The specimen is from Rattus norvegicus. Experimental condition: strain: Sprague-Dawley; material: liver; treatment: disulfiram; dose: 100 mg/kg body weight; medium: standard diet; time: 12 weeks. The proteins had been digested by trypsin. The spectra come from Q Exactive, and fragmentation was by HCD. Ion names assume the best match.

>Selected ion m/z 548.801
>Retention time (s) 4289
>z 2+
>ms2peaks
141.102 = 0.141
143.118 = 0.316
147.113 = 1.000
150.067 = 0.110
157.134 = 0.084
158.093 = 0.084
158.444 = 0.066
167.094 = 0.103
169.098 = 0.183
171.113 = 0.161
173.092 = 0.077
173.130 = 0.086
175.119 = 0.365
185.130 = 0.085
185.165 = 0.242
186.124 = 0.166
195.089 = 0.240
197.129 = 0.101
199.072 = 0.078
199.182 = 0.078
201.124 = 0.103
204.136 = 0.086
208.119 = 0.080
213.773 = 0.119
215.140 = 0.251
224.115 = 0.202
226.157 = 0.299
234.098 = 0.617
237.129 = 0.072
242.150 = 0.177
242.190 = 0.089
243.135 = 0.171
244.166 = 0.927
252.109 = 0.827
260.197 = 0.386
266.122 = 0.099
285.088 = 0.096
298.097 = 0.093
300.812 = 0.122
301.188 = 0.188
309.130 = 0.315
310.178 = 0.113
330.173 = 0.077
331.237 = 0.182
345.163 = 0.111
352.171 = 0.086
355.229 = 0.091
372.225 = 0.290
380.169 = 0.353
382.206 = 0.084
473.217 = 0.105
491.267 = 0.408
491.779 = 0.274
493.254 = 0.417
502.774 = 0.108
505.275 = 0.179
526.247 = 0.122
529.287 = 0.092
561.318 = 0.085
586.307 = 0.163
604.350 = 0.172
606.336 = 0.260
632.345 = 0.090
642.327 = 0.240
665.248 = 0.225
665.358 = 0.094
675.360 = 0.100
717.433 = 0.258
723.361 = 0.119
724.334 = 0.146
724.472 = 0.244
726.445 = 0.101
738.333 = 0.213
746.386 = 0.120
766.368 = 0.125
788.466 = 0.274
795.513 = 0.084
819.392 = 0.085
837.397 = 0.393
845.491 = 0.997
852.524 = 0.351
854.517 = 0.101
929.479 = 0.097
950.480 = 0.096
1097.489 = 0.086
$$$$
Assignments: [(147.113, "y1"), (845.491, "y8"), (252.109, "b3"), (234.098, "b3-H2O"), (493.254, "b6"), (491.267, "y4"), (837.397, "b9"), (260.197, "y2"), (380.169, "b5"), (309.130, "b4"), (788.466, "y7"), (491.779, "y9++"), (606.336, "b7"), (717.433, "y6"), (195.089, "int. GH"), (224.115, "a3"), (331.237, "y3"), (242.150, "int. GAL"), (604.350, "y5"), (766.368, "b8"), (167.094, "int. GH-CO"), (950.480, "b10"), (352.171, "a5"), (819.392, "b9-H2O"), (185.130, "int. AL"), (157.134, "int. AL-CO")]
Possible identities:
1. GGHGALIC[+57.0215]ALK [99%]
Mods: carbamidomethylation on C8; Matched intensity: 48%; Cleavages seen: 9 of 10; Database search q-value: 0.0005; Source protein: S-formylglutathione hydrolase (Esd, B0BNE5); Position in protein: 151-161; Protein's organism: Rattus norvegicus; Observed mass: 1095.587 Da; Stretches of unproven order: none